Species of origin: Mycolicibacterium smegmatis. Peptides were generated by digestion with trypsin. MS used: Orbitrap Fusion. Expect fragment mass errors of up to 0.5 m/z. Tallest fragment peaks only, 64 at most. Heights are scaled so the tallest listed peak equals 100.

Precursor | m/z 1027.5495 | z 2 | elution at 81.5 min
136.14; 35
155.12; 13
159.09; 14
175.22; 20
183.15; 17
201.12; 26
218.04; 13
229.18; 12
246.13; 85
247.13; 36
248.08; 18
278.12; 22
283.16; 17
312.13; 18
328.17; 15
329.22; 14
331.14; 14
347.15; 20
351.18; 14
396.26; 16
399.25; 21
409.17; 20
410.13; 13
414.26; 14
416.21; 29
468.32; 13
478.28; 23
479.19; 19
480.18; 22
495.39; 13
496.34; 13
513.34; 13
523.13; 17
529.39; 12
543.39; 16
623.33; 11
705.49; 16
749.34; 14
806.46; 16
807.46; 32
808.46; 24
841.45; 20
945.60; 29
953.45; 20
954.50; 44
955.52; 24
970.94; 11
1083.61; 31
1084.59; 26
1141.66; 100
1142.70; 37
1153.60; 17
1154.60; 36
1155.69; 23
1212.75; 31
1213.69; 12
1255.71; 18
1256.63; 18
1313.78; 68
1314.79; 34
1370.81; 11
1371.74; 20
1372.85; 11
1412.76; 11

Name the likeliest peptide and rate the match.
ASDGPLTVTAPVPYAAGPTLR
Chance of being right: 99%

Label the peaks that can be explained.
ion	m/z
y11+	1141.66
a3+	246.13
y13+	1313.78
y11+ 13C	1142.70
Y immonium	136.14
y13+ 13C	1314.79
y12+	1212.75
y9+	945.60
y1+	175.22
y5+	543.39
b2+	159.09
b4+	331.14
a6+	513.34
y4-H2O+	468.32
y12+ 13C	1213.69
y14+	1412.76